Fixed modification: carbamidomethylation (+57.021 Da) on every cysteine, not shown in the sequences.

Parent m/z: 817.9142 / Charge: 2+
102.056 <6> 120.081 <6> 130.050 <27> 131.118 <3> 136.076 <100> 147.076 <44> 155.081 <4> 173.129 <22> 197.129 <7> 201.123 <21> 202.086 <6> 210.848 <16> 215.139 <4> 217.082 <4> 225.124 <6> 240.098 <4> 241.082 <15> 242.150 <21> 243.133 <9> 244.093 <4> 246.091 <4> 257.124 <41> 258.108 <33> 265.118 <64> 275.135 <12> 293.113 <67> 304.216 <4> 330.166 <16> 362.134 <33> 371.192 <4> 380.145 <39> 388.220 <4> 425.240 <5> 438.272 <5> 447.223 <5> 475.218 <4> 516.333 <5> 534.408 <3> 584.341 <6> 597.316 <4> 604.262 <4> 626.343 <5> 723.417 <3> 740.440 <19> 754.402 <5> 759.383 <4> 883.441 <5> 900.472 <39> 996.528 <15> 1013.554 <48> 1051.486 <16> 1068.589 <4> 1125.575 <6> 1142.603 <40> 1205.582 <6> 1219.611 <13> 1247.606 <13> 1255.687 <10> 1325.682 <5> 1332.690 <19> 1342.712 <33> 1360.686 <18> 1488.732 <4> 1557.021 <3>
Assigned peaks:
  147.076 y(1)
  275.135 y(2)
  388.220 y(3)
  584.341 y(5)
  740.440 y(6)
  900.472 y(7)
  1013.554 y(8)
  1142.603 y(9)
  1255.687 y(10)
  1342.712 y(11)
  293.113 b(2)
  380.145 b(3)
  1051.486 b(8)
  1247.606 b(10)
  1360.686 b(11)
  130.050 y(1)-NH3
  257.124 y(2)-H2O
  258.108 y(2)-NH3
  371.192 y(3)-NH3
  723.417 y(6)-NH3
  883.441 y(7)-NH3
  996.528 y(8)-NH3
  1125.575 y(9)-NH3
  1325.682 y(11)-NH3
  362.134 b(3)-H2O
  475.218 b(4)-H2O
  604.262 b(5)-H2O
  265.118 a(2)
  1219.611 a(10)
  1332.690 a(11)
  173.129 SL-CO internal
  197.129 PV internal
  201.123 SL internal
  215.139 LE-CO internal
  217.082 ES internal
  225.124 LE-H2O internal
  242.150 LQ internal
  243.133 LE internal
  330.166 ESL internal
  438.272 PVLQ internal
  102.056 imm. E
  136.076 imm. Y
Candidates:
1. YESLELCRPVLQQ	99%
PTMs: only the fixed ones
Matched intensity: 88%
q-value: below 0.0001
Protein match: Clathrin heavy chain 1 (CLTC, Q00610)
Protein's organism: Homo sapiens
Observed mass: 1633.814 Da
Termini: one end was not made by the enzyme
Residues whose order the peaks leave open: Y1-E2, P9-V10

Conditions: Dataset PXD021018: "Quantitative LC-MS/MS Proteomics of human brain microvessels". Taxon: Homo sapiens. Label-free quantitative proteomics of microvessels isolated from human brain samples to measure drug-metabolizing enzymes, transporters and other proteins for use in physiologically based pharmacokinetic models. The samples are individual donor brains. Brain microvessel protein solubilised with sodium deoxycholate, FASP digestion with Lys-C and trypsin, C18 desalting; 180 min reversed-phase gradient on UltiMate 3000 nanoLC coupled to Q Exactive HF, positive mode data-dependent acquisition. Experimental condition: material: brain microvessels; extract: tryptic peptides (FASP). Protease used: trypsin. The measurements used Q Exactive HF as the mass spectrometer and HCD for fragmentation.